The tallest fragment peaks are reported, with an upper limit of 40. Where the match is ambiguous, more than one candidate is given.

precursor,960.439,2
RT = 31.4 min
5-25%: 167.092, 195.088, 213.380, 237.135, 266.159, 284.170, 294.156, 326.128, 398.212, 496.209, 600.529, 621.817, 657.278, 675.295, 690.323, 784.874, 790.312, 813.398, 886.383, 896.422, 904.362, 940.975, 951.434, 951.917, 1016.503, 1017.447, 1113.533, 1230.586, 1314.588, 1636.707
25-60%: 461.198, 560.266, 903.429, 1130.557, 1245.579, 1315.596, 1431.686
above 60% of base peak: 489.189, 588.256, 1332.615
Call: YMGHVSN(deam)NIGGVYENHK, 98%
Modified residues: deamidation on N7
Backbone bonds with an ion: 11 of 16
Observed mass: 1918.863 Da
Peak annotations:
y12	1332.62
b5	588.26
b4	489.19
y10	1130.56
a5	560.27
a4	461.20
y11	1245.58
y13	1431.69
y8	903.43
y12-NH3	1315.60
prec-NH3^2	951.92
y3	398.21
b6	675.30
b7	790.31
y5	690.32
GH internal	195.09
y12-H2O	1314.59
GHV internal	294.16
y9	1016.50
MGH internal	326.13
prec-H2O^2	951.43
GH-CO internal	167.09
y2-H2O	266.16
y10-NH3	1113.53
b6-H2O	657.28
b9	1017.45
y2	284.17
HV internal	237.14
y14^2	784.87
b8	904.36
b15	1636.71
y15^2	813.40

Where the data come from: The origin of the sample is Maribacter sp. MAR_2009_72. Experimental condition: strain: MAR_2009_72 (DSM 29384); material: cells; medium: HaHa_100V with 0.3 g/L casamino acids; treatment: galactose; dose: 2 g/L; time: harvest at OD600 0.25. Digestion was done with trypsin. Precursors were fragmented using HCD; instrument: Q Exactive HF.